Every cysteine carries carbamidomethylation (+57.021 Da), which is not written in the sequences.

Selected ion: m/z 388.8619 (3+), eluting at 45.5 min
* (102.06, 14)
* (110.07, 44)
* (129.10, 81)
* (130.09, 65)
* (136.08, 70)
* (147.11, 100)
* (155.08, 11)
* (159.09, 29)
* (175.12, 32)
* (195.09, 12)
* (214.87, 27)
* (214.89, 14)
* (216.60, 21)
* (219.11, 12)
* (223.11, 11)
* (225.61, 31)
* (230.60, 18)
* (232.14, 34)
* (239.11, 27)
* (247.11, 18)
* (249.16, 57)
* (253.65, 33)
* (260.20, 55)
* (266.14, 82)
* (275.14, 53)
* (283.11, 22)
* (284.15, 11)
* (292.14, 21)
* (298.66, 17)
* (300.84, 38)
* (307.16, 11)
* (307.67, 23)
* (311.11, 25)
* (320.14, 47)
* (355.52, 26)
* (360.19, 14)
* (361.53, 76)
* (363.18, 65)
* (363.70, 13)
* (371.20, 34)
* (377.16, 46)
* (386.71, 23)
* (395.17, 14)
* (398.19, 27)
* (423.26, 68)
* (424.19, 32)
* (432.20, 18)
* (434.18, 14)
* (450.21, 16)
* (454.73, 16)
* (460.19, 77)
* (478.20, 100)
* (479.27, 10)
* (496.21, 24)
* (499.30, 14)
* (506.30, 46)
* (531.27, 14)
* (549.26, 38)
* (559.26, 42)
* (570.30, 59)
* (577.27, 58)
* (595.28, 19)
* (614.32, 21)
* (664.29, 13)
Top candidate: EAHGTVM[Oxidation]YIK [near certain, 99%]
PTMs: oxidation on M7
Molecular formula: C51H81N13O16S
Monoisotopic mass: 1163.5645 Da
Precursor error: -0.5 ppm
Explained intensity: 43%
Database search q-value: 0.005
Precursor neutral mass: 1163.564 Da
Stretches of unproven order: E1-G4
Ions assigned:
ion	m/z
a(1)	102.06
imm. H	110.07
y(1)-18	129.10
y(1)-17	130.09
imm. Y	136.08
y(1)	147.11
y(2)	260.20
b(3)-18	320.14
b(4)-18	377.16
b(4)	395.17
y(3)	423.26
int(M[Oxidation]YI)	424.19
b(5)-18	478.20
b(5)	496.21
y(4)-64	506.30
y(4)	570.30
b(6)-18	577.27
b(6)	595.28
Looks chimeric with: RVDKDWMGR (3+), giving y(1) 175.12, y(2) 232.14, y(3) 363.18, b(3) 371.20, b(4) 499.30, y(4) 549.26, b(5) 614.32, y(5) 664.29

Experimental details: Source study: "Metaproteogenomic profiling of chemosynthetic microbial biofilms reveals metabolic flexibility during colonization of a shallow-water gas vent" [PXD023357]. Sample details: organism: microbial mat metagenome (Epsilon- and Gammaproteobacteria); material: filamentous microbial biofilm; setting: shallow-water marine gas vent, about 3 m depth; extract: total protein, Laemmli buffer and urea, in-gel trypsin digest; method: label-free nanoLC-MS/MS, C18, Q Exactive HF, data-dependent acquisition. enzyme=trypsin.